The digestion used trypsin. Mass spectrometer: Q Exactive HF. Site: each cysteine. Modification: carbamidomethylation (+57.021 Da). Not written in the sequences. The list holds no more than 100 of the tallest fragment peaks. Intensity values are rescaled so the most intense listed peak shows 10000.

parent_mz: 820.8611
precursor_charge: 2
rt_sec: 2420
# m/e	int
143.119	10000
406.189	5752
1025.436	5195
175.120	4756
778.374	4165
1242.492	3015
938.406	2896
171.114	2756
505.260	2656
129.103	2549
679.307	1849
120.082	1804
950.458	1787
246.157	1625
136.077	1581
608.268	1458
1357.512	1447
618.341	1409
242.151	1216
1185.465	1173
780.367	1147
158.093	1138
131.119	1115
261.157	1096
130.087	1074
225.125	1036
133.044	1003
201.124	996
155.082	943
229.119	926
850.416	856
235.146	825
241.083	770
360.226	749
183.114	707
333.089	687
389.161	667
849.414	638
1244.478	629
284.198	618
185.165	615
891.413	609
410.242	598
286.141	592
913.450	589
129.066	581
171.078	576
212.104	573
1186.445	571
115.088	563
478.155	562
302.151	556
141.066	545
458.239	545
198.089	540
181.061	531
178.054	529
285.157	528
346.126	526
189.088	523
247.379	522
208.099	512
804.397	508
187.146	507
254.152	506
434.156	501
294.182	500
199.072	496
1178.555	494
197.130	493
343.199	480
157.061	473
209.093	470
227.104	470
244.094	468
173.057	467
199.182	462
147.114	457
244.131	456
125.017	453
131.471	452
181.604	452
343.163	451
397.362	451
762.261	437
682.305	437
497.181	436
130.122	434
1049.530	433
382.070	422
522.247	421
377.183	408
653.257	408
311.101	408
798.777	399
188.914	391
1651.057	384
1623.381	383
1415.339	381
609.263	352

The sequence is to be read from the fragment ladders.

The precursor sits at m/z 820.8611 with charge 2+, so the neutral mass is 1639.708 Da.

For the y series, read from the C-terminus and start from water plus a proton (19.018):
y1 175.120: +156.102 = R
y2 246.157: +71.037 = A
y3 406.189: +160.032 = C(+57.02)
y4 505.260: +99.071 = V
y5 618.341: +113.081 = L/I
y6 778.374: +160.033 = C(+57.02)
y7 938.406: +160.032 = C(+57.02)
y8 1025.436: +87.030 = S
y9 1185.465: +160.029 = C(+57.02)
y10 1242.492: +57.027 = G
y11 1357.512: +115.020 = D
Gap between the last y ion and the whole peptide (MH+): 283.20 = an unread stretch

The b-ion series, read from the N-terminus, with a start of 1.007 (one proton):
b2 171.114: +170.107 = a gap that may be A + V, or G + L/I (this step gives no order)
b3 284.198: +113.084 = L/I

Partial sequence: [gap 170.107]LDGCSCCLVCAR. I and L are not distinguished.

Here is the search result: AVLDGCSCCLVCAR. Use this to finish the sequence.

170.107 = AV (calculated 170.106)
The whole peptide comes to 1639.694 Da, against 1639.708 measured.

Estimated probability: 0.99
Annotation: 175.12 is y1, 246.16 is y2, 406.19 is y3, 505.26 is y4, 618.34 is y5, 778.37 is y6, 938.41 is y7, 1025.44 is y8, 1185.47 is y9, 1242.49 is y10, 1357.51 is y11, 171.11 is b2, 284.20 is b3, 158.09 is y1-NH3, 389.16 is y3-NH3, 143.12 is a2, 173.06 is int(DG), 201.12 is int(LD-CO), 229.12 is int(LD), 286.14 is int(LDG), 333.09 is int(DGC), 434.16 is int(CCL), 133.04 is immonium C(cam)